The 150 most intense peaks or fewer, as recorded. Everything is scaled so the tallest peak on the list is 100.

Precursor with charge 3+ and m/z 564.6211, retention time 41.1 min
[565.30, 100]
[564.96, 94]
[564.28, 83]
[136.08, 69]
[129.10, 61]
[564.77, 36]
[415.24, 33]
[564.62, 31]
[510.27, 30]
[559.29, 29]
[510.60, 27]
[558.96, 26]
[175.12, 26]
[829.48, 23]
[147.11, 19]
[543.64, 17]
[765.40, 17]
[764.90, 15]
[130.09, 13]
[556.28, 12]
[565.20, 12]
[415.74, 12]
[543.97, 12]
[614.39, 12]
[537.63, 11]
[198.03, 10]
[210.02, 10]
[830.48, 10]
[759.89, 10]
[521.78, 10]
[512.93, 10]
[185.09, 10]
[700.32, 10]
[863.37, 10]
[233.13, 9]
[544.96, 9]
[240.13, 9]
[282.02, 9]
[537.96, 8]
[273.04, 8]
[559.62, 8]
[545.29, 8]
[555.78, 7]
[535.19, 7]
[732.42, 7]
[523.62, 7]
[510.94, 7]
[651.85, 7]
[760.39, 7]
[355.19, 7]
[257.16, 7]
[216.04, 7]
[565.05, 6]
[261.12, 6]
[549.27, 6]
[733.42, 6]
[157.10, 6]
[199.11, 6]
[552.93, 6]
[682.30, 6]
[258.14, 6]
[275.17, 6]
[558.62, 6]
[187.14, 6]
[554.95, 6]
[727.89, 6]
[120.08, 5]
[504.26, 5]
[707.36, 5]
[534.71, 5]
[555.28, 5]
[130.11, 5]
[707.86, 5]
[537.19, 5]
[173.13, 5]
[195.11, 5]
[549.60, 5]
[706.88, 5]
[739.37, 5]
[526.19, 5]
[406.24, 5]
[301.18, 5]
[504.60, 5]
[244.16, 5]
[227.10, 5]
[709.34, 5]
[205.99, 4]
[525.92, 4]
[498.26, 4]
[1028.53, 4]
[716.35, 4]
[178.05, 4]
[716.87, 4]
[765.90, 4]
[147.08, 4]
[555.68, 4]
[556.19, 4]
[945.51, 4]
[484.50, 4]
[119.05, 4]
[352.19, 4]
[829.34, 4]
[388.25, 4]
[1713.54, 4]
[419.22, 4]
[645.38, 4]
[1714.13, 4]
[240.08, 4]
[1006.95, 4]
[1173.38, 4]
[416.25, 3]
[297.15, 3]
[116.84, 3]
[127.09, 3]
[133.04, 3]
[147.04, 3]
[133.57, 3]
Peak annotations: 129.10 y1-H2O; 130.09 y1-NH3; 130.11 y1-H2O isotope; 136.08 imm Y; 147.11 y1; 233.13 a2; 257.16 y2-H2O; 258.14 y2-NH3; 261.12 b2; 275.17 y2; 355.19 int(PEK); 388.25 y3; 406.24 y7-H2O 2+; 415.24 y7 2+; 415.74 y7 2+ isotope; 416.25 y7 2+ 2nd isotope; 510.27 y13 3+; 510.60 y13 3+ isotope; 510.94 y13 3+ 2nd isotope; 558.62 precursor-H2O 3+; 564.62 precursor 3+; 645.38 y5; 651.85 y11 2+; 700.32 int(PEKESE); 707.36 y12-H2O 2+; 709.34 b12 2+; 732.42 y6; 764.90 y13 2+; 765.40 y13 2+ isotope; 765.90 y13 2+ 2nd isotope; 829.48 y7; 863.37 b7; 1028.53 y9-NH3
Assignment: YPEKESEPSEKIQK
Assignment confidence: secure, 99%
Not ruled out: n/a
Mods: none; Chemical formula: C74H118N18O27; Precursor error: +0.1 ppm; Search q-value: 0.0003; Source protein: E3 ubiquitin-protein ligase RBBP6 (RBBP6, Q7Z6E9); Residues: 1362-1375; Protein's organism: Homo sapiens; Neutral mass: 1690.841 Da; Order taken from the database: K4-E7, E10-K11

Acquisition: Species listed for the study: Homo sapiens and Mus musculus. The digestion used trypsin. MS used: Q Exactive.